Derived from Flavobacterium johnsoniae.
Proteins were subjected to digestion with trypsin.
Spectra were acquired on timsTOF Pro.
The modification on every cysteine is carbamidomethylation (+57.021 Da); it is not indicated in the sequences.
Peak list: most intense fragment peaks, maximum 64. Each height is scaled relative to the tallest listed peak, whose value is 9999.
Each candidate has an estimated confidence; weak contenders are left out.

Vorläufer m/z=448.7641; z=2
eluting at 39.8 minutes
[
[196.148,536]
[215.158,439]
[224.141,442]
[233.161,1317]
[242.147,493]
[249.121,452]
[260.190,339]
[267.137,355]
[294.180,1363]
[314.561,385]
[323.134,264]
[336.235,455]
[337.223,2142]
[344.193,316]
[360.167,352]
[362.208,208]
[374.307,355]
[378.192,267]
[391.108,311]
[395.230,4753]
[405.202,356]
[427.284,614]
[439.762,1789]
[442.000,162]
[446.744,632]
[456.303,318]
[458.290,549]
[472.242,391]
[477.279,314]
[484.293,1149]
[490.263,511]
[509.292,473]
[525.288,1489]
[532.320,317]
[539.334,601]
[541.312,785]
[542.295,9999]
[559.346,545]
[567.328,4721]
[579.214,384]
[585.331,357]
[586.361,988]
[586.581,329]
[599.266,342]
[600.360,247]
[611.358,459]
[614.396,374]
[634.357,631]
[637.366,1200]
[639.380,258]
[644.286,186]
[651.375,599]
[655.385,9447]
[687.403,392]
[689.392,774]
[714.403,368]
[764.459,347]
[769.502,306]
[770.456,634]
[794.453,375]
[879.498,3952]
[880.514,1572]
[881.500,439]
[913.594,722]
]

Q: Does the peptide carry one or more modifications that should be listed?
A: None.

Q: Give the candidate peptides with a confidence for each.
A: QIIFTFK, very high, 99%

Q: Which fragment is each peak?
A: b2-H2O (224.141), b2 (242.147), internal-FT (249.121), y2 (294.180), b3-H2O (337.223), internal-IFT-H2O (344.193), internal-IFT (362.208), y3 (395.230), prec-H2O^2 (439.762), b4-H2O (484.293), y4 (542.295), b5-H2O (585.331), y5-H2O (637.366), y5 (655.385)